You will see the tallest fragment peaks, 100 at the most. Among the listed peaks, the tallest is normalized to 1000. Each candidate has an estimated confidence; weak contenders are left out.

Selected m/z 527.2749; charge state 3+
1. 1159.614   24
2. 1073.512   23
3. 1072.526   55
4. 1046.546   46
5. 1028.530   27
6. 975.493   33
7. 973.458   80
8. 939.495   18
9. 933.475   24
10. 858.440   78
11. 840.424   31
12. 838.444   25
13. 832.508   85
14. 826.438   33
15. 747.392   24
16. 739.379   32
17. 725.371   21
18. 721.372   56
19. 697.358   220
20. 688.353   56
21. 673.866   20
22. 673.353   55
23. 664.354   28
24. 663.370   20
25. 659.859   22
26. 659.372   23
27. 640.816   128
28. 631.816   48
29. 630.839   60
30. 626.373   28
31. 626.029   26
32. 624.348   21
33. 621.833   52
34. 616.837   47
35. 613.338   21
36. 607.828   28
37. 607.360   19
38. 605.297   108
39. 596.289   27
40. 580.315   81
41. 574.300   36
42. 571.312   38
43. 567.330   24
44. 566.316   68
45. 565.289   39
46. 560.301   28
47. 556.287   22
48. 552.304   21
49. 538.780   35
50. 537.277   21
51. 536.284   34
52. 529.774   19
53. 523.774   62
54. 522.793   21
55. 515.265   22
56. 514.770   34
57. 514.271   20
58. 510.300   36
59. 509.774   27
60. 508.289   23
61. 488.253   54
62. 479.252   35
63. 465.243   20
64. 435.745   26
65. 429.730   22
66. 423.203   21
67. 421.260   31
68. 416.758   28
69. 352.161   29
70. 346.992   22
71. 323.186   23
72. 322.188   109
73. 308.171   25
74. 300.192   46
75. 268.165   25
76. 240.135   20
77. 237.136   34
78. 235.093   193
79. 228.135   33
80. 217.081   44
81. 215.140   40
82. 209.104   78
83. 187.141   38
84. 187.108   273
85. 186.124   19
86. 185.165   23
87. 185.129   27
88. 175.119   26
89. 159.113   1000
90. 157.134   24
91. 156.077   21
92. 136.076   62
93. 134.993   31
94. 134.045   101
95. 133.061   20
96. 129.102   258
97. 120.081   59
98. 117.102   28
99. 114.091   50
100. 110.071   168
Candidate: SVIAHVDHGKSTLTD
Confidence: 99%
Modifications: none | Chemical formula: C67H110N20O24 | Theoretical neutral mass: 1578.8002 Da | Error: +1.7 ppm | Bonds covered: 10 of 14 | Protein match: Elongation factor 2 (EEF2, P13639) | Residues: 23-37 | Neutral mass: 1578.803 Da
Annotated peaks:
| m/z | ion |
|---|---|
| 110.071 | H immonium |
| 134.045 | y1 |
| 157.134 | internal IA-CO |
| 159.113 | a2 |
| 185.129 | internal IA |
| 186.124 | internal GK |
| 187.108 | b2 |
| 209.104 | internal AH |
| 215.140 | internal TL |
| 217.081 | y2-H2O |
| 235.093 | y2 |
| 237.136 | internal HV |
| 300.192 | b3 |
| 308.171 | internal AHV |
| 322.188 | internal IAH |
| 352.161 | internal HVD |
| 421.260 | internal VIAH |
| 465.243 | y13+++ |
| 508.289 | b5 |
| 514.271 | b10-NH3++ |
| 596.289 | y11-H2O++ |
| 605.297 | y11++ |
| 607.360 | b6 |
| 631.816 | y12-H2O++ |
| 640.816 | y12++ |
| 664.354 | y6 |
| 688.353 | y13-H2O++ |
| 697.358 | y13++ |
| 721.372 | y7 |
| 840.424 | y8-H2O |
| 858.440 | y8 |
| 973.458 | y9 |
| 1072.526 | y10 |

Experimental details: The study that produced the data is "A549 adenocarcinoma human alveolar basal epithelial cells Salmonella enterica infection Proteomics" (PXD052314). Species in the dataset: Escherichia coli and Homo sapiens. The study asks whether proteasome-derived peptides act as antimicrobial defense peptides and how proteasome composition changes during bacterial infection. A549 lung epithelial cells were infected with Salmonella enterica for 1 or 4 hours in triplicate and analysed by whole-cell shotgun proteomics, peptidomics of proteasome-derived peptides (MAPP) and proteasome pull-down proteomics. Experimental condition: strain: A549; material: cells. Digestion enzyme: none used. Instrument = Orbitrap Exploris 480; fragmentation = HCD.